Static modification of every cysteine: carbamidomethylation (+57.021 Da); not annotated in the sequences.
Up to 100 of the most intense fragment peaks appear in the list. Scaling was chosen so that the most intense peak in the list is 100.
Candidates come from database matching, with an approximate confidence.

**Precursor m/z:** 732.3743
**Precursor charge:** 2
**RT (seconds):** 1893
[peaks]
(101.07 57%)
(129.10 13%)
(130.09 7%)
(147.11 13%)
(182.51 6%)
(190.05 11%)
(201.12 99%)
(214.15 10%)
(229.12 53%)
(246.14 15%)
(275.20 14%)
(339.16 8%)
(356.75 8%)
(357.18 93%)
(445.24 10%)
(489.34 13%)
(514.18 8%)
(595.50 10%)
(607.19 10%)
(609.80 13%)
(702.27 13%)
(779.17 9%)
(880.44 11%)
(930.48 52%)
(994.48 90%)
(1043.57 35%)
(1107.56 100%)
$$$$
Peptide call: DLQINM[Oxidation]DETLKK, probability 99%
Chemical formula: C61H106N16O23S; Error: +0.2 ppm; Bond coverage: 7 of 11; Species: Paramecium tetraurelia; Observed mass: 1462.734 Da
Peak annotations:
101.07  imm. Q
129.10  y1-H2O
130.09  y1-NH3
147.11  y1
201.12  a2
229.12  b2
275.20  y2
339.16  b3-H2O
357.18  b3
489.34  y4
609.80  y10-NH3 2+
880.44  y7
930.48  y8-CH4SO
994.48  y8
1043.57  y9-CH4SO
1107.56  y9

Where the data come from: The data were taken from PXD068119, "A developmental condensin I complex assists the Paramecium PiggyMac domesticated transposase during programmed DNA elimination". Species sampled: Paramecium tetraurelia. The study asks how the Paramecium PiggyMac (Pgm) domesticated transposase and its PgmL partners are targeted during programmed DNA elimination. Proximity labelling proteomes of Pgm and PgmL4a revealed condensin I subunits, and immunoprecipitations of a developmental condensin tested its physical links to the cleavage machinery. The sample was digested using trypsin. MS used: timsTOF Pro 2.